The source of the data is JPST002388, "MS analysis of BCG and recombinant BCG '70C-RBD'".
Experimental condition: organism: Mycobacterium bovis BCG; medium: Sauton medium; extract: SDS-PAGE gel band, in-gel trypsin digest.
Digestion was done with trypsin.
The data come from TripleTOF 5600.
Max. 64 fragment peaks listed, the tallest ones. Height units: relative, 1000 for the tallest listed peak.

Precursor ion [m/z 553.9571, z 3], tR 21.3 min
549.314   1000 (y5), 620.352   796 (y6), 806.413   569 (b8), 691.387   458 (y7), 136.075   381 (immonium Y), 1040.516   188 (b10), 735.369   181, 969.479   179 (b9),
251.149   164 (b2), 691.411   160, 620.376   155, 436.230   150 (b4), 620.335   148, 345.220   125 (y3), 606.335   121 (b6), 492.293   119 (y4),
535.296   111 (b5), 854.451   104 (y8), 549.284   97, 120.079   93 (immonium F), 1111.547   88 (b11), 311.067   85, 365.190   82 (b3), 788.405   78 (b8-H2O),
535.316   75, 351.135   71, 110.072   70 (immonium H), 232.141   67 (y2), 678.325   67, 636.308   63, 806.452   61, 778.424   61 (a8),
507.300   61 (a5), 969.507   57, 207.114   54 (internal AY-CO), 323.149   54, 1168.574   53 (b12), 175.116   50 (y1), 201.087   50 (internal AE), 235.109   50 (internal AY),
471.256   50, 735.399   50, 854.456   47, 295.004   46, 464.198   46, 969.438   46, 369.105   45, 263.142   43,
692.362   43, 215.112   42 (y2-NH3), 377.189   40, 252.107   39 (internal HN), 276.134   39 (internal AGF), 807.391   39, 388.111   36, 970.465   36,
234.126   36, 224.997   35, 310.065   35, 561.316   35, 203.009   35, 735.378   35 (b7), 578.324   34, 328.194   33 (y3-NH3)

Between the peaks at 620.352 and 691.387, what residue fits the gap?
They sit 71.035 apart, and that matches alanine (A) (residue mass 71.037).

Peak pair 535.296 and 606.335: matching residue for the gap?
A gap of 71.039 fits alanine (A), residue mass 71.037.

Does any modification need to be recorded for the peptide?
No, nothing to report.

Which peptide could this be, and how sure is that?
LHNAVAEAYAAGFLGR, very strong

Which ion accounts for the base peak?
The peak at m/z 549.314 belongs to y5, i.e. the last 5 residues (GFLGR), charge 1+.

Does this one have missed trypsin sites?
None.

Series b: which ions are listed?
b2, b3, b4, b5, b6, b7, b8, b9, b10, b11 and b12.

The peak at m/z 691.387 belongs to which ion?
You are looking at y7 at m/z 691.387, which corresponds to the last 7 residues (AAGFLGR), charge 1+.